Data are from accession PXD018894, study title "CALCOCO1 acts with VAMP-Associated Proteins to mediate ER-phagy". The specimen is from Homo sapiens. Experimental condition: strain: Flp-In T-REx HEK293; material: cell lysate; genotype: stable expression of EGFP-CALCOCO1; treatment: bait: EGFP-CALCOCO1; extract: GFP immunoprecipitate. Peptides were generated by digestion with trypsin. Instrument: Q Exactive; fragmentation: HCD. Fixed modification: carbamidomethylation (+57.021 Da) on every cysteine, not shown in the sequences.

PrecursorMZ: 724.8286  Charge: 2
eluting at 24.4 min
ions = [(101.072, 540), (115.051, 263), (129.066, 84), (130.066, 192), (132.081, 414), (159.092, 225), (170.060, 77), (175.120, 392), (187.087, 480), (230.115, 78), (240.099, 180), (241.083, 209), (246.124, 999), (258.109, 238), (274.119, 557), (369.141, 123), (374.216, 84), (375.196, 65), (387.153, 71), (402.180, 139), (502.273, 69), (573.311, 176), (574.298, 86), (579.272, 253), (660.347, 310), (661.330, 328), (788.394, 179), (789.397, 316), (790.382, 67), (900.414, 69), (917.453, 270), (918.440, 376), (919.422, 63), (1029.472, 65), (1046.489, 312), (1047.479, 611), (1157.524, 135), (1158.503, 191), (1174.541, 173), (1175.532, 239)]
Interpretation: SWQEEQ[+0.9840]SAQAQR 0.85; or SWQEEQSAQ[+0.9840]AQR 0.05
Same sequence; the site is what is uncertain.
Mods: deamidation on Q6
Formula: C59H89N19O24
Intensity explained: 66%
Bond coverage: 9 of 11
Precursor neutral mass: 1447.643 Da
Order taken from the database: S1-W2, A10-Q11
Matched peaks (top candidate):
101.07 imm(Q)
159.09 imm(W)
175.12 y1
230.12 internal-QE-CO
240.10 internal-QE-H2O
246.12 a2
258.11 internal-QE
274.12 b2
369.14 internal-QEE-H2O
374.22 y3
387.15 internal-QEE
402.18 b3
502.27 y4
573.31 y5
579.27 y10-H2O^2+
660.35 y6
789.40 y7
900.41 y8-H2O
918.44 y8
1029.47 y9-H2O
1047.48 y9
1157.52 y10-H2O
1158.50 y10-NH3
1175.53 y10